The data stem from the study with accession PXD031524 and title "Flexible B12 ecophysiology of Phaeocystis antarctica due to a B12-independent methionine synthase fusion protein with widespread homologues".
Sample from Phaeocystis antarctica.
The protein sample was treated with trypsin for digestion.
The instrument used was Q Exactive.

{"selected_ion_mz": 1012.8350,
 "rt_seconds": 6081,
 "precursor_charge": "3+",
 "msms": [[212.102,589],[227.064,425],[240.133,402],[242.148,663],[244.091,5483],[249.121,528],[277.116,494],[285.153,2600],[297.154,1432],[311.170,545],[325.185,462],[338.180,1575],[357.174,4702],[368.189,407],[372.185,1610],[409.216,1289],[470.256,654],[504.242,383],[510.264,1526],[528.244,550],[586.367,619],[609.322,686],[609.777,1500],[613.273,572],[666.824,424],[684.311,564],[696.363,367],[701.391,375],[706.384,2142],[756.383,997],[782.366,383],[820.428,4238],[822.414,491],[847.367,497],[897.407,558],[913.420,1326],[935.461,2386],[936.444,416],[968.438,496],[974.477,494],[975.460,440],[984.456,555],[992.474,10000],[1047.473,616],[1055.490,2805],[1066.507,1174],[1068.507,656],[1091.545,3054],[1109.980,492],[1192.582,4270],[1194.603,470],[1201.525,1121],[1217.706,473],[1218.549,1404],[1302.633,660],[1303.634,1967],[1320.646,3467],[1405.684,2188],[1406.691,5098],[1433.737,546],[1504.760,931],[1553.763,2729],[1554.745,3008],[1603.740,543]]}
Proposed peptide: NGISPAQNMAAYLGGSAIQTVGDNPVTAYR (99%)
Mods: none
Calculated mass: 3035.4771 Da
Error: +2.0 ppm
Bonds covered: 20 of 29
Protein match: Uncharacterized protein (PANT1444_LOCUS8833, A0A7S0EL28)
Annotated peaks: 212.102: internal NP | 242.148: internal IQ | 285.153: b3 | 297.154: internal PAQ | 311.170: internal NPV | 338.180: y2 | 372.185: b4 | 409.216: y3 | 510.264: y4 | 609.322: y5 | 613.273: internal PAQNMA | 706.384: y6 | 782.366: b8 | 820.428: y7 | 913.420: b9 | 935.461: y8 | 975.460: y9-NH3 | 984.456: b10 | 992.474: y9 | 1055.490: b11 | 1091.545: y10 | 1192.582: y11 | 1201.525: b12-NH3 | 1218.549: b12 | 1302.633: y12-H2O | 1303.634: y12-NH3 | 1320.646: y12 | 1433.737: y13 | 1504.760: y14 | 1603.740: b17
Probable co-eluting peptide: DQLIFPEISYDDVAQLR (2+, m/z 1011.52): 244.091: b2 | 357.174: b3 | 470.256: b4 | 586.367: y5 | 701.391: y6 | 1066.507: y9 | 1405.684: y12